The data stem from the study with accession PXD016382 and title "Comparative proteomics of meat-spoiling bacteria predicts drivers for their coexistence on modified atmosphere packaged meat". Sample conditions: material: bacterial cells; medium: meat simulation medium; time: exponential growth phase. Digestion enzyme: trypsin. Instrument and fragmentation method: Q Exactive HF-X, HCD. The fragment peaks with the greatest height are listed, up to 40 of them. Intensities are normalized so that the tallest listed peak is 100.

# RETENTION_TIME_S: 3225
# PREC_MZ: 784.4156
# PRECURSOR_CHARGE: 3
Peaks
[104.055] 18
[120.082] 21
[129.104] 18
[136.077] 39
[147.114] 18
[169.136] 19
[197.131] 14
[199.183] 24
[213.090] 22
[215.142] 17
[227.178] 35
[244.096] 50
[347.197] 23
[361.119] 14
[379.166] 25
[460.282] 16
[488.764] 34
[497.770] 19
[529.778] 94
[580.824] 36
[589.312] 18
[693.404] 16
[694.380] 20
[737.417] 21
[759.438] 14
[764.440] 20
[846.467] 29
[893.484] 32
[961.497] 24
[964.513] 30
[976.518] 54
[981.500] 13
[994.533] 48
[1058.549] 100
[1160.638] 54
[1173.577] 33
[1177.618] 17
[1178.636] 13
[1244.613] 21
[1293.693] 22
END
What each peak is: 1058.549 y10, 529.778 y10^2, 1160.638 b11-H2O, 976.518 b9-H2O, 994.533 b9, 580.824 b11-H2O^2, 227.178 b2, 488.764 b9-H2O^2, 1173.577 y11, 893.484 b8, 846.467 y8, 961.497 y9, 199.183 a2, 347.197 y3, 1293.693 b12, 213.090 int DP, 1244.613 y12, 764.440 b7, 497.770 b9^2, 147.114 y1, 129.104 y1-H2O, 215.142 int TL, 460.282 y4, 693.404 b6, 759.438 y7, 197.131 int TL-H2O
Proposed peptides:
* LLN[+0.9840]HTLAETLADPDSGEIIAEK [0.95]
Modified residues: deamidation on N3; Theoretical neutral mass: 2350.1904 Da; Precursor mass error: +14.7 ppm; Backbone bonds with an ion: 14 of 21; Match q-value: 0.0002; Measured neutral mass: 2350.225 Da; Order taken from the database: N3-L6, G16-I18, A20-E21